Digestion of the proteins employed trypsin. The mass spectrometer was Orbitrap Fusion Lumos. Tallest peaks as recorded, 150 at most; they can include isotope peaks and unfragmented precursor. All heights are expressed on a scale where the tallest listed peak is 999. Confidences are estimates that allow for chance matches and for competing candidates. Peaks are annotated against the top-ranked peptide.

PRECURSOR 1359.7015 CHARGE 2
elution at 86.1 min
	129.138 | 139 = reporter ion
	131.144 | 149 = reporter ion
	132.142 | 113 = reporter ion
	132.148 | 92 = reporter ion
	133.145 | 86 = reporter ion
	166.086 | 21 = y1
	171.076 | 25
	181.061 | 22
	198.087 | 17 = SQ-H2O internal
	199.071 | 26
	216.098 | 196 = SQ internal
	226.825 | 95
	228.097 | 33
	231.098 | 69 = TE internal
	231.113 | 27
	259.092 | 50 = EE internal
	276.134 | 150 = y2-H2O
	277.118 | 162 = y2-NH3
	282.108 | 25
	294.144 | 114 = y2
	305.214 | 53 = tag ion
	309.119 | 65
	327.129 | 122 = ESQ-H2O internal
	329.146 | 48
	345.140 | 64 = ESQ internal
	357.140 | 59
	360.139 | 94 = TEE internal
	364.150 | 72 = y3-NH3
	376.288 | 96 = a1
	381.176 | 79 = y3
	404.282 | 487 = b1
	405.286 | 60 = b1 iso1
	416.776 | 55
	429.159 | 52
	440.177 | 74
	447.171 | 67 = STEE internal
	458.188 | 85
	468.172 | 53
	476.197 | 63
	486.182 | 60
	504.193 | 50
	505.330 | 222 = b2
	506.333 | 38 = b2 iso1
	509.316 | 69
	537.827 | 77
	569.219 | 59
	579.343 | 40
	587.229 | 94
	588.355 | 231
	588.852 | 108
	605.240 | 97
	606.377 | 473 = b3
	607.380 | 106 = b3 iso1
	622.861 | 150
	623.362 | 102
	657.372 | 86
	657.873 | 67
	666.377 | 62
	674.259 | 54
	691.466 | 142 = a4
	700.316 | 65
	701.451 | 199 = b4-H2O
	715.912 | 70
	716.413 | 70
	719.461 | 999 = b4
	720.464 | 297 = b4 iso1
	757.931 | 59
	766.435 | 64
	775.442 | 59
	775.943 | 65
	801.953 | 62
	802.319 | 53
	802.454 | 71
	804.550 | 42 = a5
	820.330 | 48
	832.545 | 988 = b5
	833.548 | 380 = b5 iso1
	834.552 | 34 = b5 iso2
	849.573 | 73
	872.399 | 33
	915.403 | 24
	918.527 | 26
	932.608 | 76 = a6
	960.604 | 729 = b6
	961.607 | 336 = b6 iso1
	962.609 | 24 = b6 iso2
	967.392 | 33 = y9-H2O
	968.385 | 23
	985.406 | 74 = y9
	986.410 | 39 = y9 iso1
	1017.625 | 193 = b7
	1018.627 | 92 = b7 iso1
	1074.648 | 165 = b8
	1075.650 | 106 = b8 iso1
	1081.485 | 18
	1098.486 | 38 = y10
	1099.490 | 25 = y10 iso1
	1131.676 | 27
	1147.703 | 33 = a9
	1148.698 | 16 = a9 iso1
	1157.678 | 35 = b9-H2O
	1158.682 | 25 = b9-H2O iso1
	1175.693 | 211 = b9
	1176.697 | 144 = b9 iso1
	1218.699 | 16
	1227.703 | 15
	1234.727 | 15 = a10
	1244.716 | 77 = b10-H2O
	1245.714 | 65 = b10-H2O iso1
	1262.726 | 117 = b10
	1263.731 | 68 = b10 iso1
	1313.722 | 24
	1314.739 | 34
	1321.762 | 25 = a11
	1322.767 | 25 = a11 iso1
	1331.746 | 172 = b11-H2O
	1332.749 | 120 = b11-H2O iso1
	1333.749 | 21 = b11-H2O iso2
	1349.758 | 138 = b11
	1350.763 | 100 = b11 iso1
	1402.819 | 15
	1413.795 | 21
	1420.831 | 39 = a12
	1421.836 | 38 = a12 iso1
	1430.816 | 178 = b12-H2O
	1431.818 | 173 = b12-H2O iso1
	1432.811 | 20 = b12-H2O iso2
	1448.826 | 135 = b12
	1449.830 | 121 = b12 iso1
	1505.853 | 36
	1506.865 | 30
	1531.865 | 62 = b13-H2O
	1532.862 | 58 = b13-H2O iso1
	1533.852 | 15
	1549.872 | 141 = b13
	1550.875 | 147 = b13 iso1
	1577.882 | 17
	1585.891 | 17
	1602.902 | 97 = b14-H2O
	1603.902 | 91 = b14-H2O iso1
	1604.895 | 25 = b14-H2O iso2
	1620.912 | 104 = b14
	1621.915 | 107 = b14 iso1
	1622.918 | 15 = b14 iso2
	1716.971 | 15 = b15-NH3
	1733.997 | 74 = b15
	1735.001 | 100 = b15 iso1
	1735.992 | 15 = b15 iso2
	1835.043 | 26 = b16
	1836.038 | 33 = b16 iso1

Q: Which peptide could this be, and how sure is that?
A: {"[+304.2071]-VTTIIQGGTSSVTALTGSTEESQF": "99%"}

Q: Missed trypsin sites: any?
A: The peptide contains none.